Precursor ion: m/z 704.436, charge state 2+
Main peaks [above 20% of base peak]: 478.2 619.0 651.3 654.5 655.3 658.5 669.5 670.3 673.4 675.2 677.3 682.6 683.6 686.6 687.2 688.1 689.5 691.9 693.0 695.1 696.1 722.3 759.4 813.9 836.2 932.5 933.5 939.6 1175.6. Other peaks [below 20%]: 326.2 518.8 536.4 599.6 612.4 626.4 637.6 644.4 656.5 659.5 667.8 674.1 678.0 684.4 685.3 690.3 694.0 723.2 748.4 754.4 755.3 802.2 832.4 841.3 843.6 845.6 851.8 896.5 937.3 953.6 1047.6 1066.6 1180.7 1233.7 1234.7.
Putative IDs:
#1 ARDLGLQPLAVVR (prob. 0.90)
Chemical formula: C62H110N20O17
Calculated monoisotopic mass: 1406.8358 Da
Intensity explained: 8%
Bond coverage: 4 of 12
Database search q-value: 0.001
Order not fixed by the main ion series: A1-R2, D3-L6, P8-V12
Explained peaks: y6 at 654.5; b7 at 754.4; b12 at 1233.7; y11 at 1180.7; b3-NH3 at 326.2; b12 isotope at 1234.7; b6 at 626.4

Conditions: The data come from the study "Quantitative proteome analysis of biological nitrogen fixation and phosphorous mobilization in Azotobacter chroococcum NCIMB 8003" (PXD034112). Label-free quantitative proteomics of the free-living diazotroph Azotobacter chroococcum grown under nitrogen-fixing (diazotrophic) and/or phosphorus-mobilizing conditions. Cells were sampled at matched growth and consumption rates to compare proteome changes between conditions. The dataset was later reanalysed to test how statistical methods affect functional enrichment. The sample: organism: Azotobacter chroococcum; strain: NCIMB 8003; material: cells. enzyme=trypsin. Note that the data were acquired on Orbitrap Fusion with CID fragmentation. MS2 resolution: low (0.5 m/z tolerance).